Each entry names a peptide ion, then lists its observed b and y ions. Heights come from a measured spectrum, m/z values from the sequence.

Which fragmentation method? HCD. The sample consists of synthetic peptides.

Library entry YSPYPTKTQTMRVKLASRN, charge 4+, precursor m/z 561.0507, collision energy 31
133.061;5 [y1]
251.103;12 [b2]
447.231;1 [y4]
468.930;1 [y12+++]
511.628;2 [y13+++]
545.310;2 [y14+++]
560.315;2 [y5]
577.661;100 [y15+++]
588.338;2 [y10++]
632.016;20 [y16+++]
652.367;2 [y11++]
664.367;29 [y17+++]
693.377;10 [y18+++]
702.891;6 [y12++]
766.938;3 [y13++]
817.462;4 [y14++]
865.988;20 [y15++]

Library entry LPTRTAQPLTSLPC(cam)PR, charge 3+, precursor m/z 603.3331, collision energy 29
175.119;1 [y1]
211.144;10 [b2]
265.131;13 [y4++]
272.172;3 [y2]
312.192;6 [b3]
321.673;2 [y5++]
384.722;23 [b7++]
432.202;2 [y3]
433.248;29 [b8++]
489.790;12 [b9++]
520.781;10 [y9++]
529.255;100 [y4]
540.314;8 [b10++]
583.830;3 [b11++]
640.378;7 [b6]
642.339;10 [y5]
729.371;35 [y6]
768.436;67 [b7]
799.428;7 [y14++]
830.419;73 [y7]
847.954;13 [y15++]
865.489;2 [b8]
943.503;7 [y8]
978.573;7 [b9]
1040.556;14 [y9]
1079.621;1 [b10]
1166.653;3 [b11]
1279.737;2 [b12]

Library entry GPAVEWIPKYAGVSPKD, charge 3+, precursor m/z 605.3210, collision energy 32
134.045;11 [y1]
155.081;65 [b2]
226.119;63 [b3]
262.140;16 [y2]
325.187;11 [b4]
359.193;45 [y3]
446.225;21 [y4]
454.230;5 [b5]
482.759;7 [y9++]
531.285;50 [y10++]
545.293;4 [y5]
587.827;10 [y11++]
602.314;20 [y6]
640.309;6 [b6]
673.352;13 [y7]
680.867;9 [y12++]
745.388;35 [y13++]
753.393;7 [b7]
794.922;27 [y14++]
830.441;37 [y15++]
836.415;25 [y8]
850.446;5 [b8]
964.510;11 [y9]
1061.563;100 [y10]
1174.647;11 [y11]

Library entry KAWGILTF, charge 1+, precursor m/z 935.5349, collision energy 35
166.086;5 [y1]
200.139;14 [b2]
267.134;18 [y2]
380.218;6 [y3]
386.219;45 [b3]
443.240;34 [b4]
556.324;100 [b5]
669.408;48 [b6]
736.403;6 [y6]
770.456;16 [b7]

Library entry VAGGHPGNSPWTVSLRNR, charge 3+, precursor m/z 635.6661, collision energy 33
171.113;3 [b2]
175.119;3 [y1]
289.162;1 [y2]
422.215;12 [b5]
564.817;4 [y9++]
608.333;3 [y10++]
645.379;2 [y5]
665.355;3 [y11++]
693.865;10 [y12++]
742.392;100 [y13++]
744.448;1 [y6]
777.364;1 [b9]
810.921;2 [y14++]
839.432;2 [y15++]
867.943;6 [y16++]
903.461;4 [y17++]
1128.627;1 [y9]

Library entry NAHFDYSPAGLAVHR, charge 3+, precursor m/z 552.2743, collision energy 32
156.593;2 [y2++]
175.119;20 [y1]
206.127;3 [y3++]
241.645;10 [y4++]
298.187;7 [y5++]
312.178;17 [y2]
323.146;19 [b3]
326.698;11 [y6++]
362.217;3 [y7++]
374.656;1 [b6++]
410.743;53 [y8++]
411.246;52 [y3]
418.172;5 [b7++]
454.259;4 [y9++]
466.698;8 [b8++]
470.215;10 [b4]
482.283;81 [y4]
502.217;5 [b9++]
530.728;6 [b10++]
585.242;17 [b5]
587.270;1 [b11++]
595.367;20 [y5]
652.389;100 [y6]
666.838;3 [y12++]
723.426;53 [y7]
735.368;5 [y13++]
748.305;24 [b6]
820.479;41 [y8]
835.337;53 [b7]
907.511;3 [y9]
1003.427;3 [b9]
1060.448;22 [b10]
1070.574;1 [y10]

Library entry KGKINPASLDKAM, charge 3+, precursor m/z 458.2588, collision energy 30
150.058;30 [y1]
186.124;11 [b2]
221.095;18 [y2]
271.176;3 [b5++]
289.154;3 [y5++]
314.219;5 [b3]
319.703;13 [b6++]
349.190;25 [y3]
355.221;42 [b7++]
398.737;7 [b8++]
416.715;32 [y8++]
427.303;9 [b4]
455.279;4 [b9++]
464.217;38 [y4]
512.793;12 [b10++]
541.346;32 [b5]
576.840;5 [b11++]
577.301;18 [y5]
594.326;3 [y11++]
622.837;11 [y12++]
664.333;100 [y6]
709.436;5 [b7]
735.371;14 [y7]
796.468;5 [b8]
832.423;9 [y8]
909.552;3 [b9]
1024.579;7 [b10]

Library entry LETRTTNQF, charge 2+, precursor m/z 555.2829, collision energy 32
166.086;42 [y1]
243.134;50 [b2]
294.145;5 [y2]
408.714;9 [b7++]
472.743;12 [b8++]
498.741;4 [y8++]
500.283;12 [b4]
601.330;9 [b5]
702.378;48 [b6]
766.384;4 [y6]
816.421;100 [b7]
867.432;74 [y7]
944.480;37 [b8]
996.474;24 [y8]

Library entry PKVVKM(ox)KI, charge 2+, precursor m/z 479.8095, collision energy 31
132.102;4 [y1]
226.155;100 [b2]
260.197;20 [y2]
325.223;56 [b3]
367.236;4 [y6++]
407.232;31 [y3]
414.262;27 [b7++]
424.292;12 [b4]
431.283;43 [y7++]
535.327;28 [y4]
552.387;8 [b5]
634.396;44 [y5]
699.422;5 [b6]
733.464;89 [y6]
827.517;3 [b7]
861.559;31 [y7]

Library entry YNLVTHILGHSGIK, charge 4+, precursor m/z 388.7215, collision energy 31
147.113;39 [y1]
202.629;1 [y4++]
260.197;7 [y2]
271.158;12 [y5++]
278.114;33 [b2]
299.669;10 [y6++]
317.218;16 [y3]
321.191;20 [y9+++]
354.873;31 [y10+++]
356.211;13 [y7++]
387.896;14 [y11+++]
391.198;4 [b3]
404.250;60 [y4]
412.753;11 [y8++]
425.591;2 [y12+++]
481.283;75 [y9++]
531.806;74 [y10++]
541.309;18 [y5]
581.341;33 [y11++]
591.314;2 [b5]
598.331;82 [y6]
637.883;8 [y12++]
711.415;100 [y7]
824.499;75 [y8]
961.558;7 [y9]
1062.605;1 [y10]

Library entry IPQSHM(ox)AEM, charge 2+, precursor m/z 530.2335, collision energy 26
150.058;9 [y1]
211.144;5 [b2]
279.101;3 [y2]
339.203;2 [b3]
350.138;1 [y3]
355.668;2 [b6++]
391.187;7 [b7++]
425.165;2 [y7++]
455.708;52 [b8++]
473.691;100 [y8++]
497.173;3 [y4]
563.294;3 [b5]
634.232;1 [y5]
710.329;4 [b6]
721.264;4 [y6]
781.366;6 [b7]
849.323;7 [y7]
910.409;7 [b8]
946.376;15 [y8]

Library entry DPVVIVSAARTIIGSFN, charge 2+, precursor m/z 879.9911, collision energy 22
133.061;17 [y1]
213.087;6 [b2]
280.129;56 [y2]
312.155;44 [b3]
367.161;6 [y3]
411.224;72 [b4]
424.183;56 [y4]
524.308;56 [b5]
537.267;44 [y5]
555.319;6 [b11++]
611.861;11 [b12++]
623.376;28 [b6]
650.351;6 [y6]
668.403;22 [b13++]
696.914;11 [b14++]
710.408;6 [b7]
740.430;11 [b15++]
781.445;6 [b8]
907.500;17 [y8]
978.537;28 [y9]
1008.584;17 [b10]
1049.574;22 [y10]
1109.631;17 [b11]
1136.606;44 [y11]
1222.715;56 [b12]
1235.674;33 [y12]
1335.799;100 [b13]
1348.758;33 [y13]
1392.821;11 [b14]
1447.827;11 [y14]

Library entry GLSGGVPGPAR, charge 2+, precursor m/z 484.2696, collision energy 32
171.113;12 [b2]
175.119;6 [y1]
249.145;5 [y5++]
258.145;3 [b3]
315.166;1 [b4]
372.188;3 [b5]
400.230;3 [y4]
471.256;2 [b6]
497.283;100 [y5]
596.352;4 [y6]
653.373;7 [y7]
710.394;14 [y8]
797.426;32 [y9]